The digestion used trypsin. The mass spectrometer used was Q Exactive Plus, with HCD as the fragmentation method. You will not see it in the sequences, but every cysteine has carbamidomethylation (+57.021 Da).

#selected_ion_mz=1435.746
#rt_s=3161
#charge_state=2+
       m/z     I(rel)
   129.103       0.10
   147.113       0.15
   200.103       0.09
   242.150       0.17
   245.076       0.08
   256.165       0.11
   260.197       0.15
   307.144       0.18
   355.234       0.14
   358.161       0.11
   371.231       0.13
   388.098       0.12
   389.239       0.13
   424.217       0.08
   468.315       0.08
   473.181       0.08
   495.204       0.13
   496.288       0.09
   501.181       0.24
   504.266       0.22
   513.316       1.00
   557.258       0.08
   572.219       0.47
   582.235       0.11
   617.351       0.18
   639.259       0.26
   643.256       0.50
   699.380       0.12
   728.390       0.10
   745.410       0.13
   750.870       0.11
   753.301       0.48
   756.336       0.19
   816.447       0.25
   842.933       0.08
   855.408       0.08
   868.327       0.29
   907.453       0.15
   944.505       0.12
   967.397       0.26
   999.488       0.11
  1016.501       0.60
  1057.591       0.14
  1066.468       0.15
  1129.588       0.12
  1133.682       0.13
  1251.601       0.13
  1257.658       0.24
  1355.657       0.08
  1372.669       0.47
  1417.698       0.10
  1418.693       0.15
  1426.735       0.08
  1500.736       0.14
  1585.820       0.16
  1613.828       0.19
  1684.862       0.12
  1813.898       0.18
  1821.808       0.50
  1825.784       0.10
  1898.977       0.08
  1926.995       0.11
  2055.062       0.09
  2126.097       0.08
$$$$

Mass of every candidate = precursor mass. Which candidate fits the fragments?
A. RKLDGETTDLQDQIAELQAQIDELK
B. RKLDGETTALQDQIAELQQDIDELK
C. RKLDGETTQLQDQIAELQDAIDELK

Answer: A

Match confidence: very high
Marked peaks:
* 147.113 = y1
* 260.197 = y2
* 389.239 = y3
* 504.266 = y4
* 617.351 = y5
* 745.410 = y6
* 816.447 = y7
* 944.505 = y8
* 1057.591 = y9
* 513.316 = b4
* 699.380 = b6
* 1016.501 = b9
* 1129.588 = b10
* 1257.658 = b11
* 1372.669 = b12
* 1500.736 = b13
* 750.870 = b13^2+
* 1613.828 = b14
* 1684.862 = b15
* 842.933 = b15^2+
* 1813.898 = b16
* 907.453 = b16^2+
* 1926.995 = b17
* 2055.062 = b18
* 2126.097 = b19
* 129.103 = y1-H2O
* 371.231 = y3-H2O
* 728.390 = y6-NH3
* 496.288 = b4-NH3
* 999.488 = b9-NH3
* 1355.657 = b12-NH3
* 1585.820 = a14
* 1898.977 = a17
* 1426.735 = prec-H2O^2+
* 200.103 = QA internal
* 242.150 = LQ internal
* 245.076 = DE internal
* 358.161 = IDE internal